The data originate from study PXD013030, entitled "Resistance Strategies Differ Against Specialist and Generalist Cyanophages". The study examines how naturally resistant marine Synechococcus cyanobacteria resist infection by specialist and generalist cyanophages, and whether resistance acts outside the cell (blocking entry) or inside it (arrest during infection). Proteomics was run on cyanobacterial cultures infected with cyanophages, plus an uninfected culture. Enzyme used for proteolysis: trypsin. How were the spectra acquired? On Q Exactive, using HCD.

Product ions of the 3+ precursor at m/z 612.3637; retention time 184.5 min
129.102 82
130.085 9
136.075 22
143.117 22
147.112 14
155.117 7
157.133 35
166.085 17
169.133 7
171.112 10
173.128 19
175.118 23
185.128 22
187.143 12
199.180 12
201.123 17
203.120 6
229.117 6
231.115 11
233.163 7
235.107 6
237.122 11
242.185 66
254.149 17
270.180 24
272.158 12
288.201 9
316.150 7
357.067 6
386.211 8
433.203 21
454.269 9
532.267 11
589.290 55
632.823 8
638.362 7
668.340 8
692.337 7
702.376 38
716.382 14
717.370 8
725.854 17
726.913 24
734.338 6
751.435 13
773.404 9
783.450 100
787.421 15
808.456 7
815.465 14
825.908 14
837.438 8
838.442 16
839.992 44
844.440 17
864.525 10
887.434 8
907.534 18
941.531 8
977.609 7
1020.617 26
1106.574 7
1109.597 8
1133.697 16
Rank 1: [+57.0215]-VLLGRPDVLIIGVGGGDK, likely
Precursor neutral mass: 1834.069 Da
Fragment matches: 129.102 a1 | 130.085 y1-NH3 | 143.117 internal LG-CO | 147.112 y1 | 171.112 internal LG | 242.185 a2 | 270.180 b2 | 433.203 y5 | 454.269 b8++ | 532.267 y6 | 589.290 y7 | 702.376 y8 | 726.913 y15++ | 783.450 y16++ | 808.456 b7 | 815.465 y9 | 839.992 y17++ | 907.534 b8 | 1020.617 b9 | 1133.697 b10